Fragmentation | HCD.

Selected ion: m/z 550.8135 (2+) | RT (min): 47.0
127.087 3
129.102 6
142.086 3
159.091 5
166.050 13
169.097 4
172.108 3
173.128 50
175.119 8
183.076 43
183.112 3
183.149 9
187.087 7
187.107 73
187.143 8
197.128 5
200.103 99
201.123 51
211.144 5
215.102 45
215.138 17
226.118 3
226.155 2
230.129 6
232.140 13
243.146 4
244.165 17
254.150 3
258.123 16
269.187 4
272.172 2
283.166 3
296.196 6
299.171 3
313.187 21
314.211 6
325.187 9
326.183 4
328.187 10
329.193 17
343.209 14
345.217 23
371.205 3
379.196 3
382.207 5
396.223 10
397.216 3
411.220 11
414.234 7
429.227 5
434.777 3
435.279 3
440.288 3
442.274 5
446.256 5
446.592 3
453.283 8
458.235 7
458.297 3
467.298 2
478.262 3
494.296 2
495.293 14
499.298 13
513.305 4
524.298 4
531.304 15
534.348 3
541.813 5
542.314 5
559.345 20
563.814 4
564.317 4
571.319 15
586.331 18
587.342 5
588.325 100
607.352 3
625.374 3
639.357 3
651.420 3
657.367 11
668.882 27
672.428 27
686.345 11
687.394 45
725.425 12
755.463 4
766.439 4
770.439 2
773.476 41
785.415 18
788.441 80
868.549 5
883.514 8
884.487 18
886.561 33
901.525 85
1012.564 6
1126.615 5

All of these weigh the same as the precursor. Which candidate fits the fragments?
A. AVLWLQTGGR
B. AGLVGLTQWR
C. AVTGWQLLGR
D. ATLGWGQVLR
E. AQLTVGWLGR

Answer: E
Matched b and y ions: 2 for A, 1 for B, 2 for C, 1 for D and 11 for E.

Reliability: very high, 99%
Peak annotations: y5 (588.325), b2 (200.103), y8 (901.525), y7 (788.441), int TV (201.123), int TV-CO (173.128), y6 (687.394), b2-NH3 (183.076), b3 (313.187), int LT (215.138), y4 (531.304), b5-H2O (495.293), y2 (232.140), b4-H2O (396.223), y8-H2O (883.514), int LT-CO (187.143), y1 (175.119), b4 (414.234), y9-NH3 (1012.564), prec-H2O 2+ iso1 (542.314), Imm-W (159.091), prec-H2O 2+ (541.813), int LT-H2O (197.128), b5 (513.305), a2 (172.108), int TV-H2O (183.112)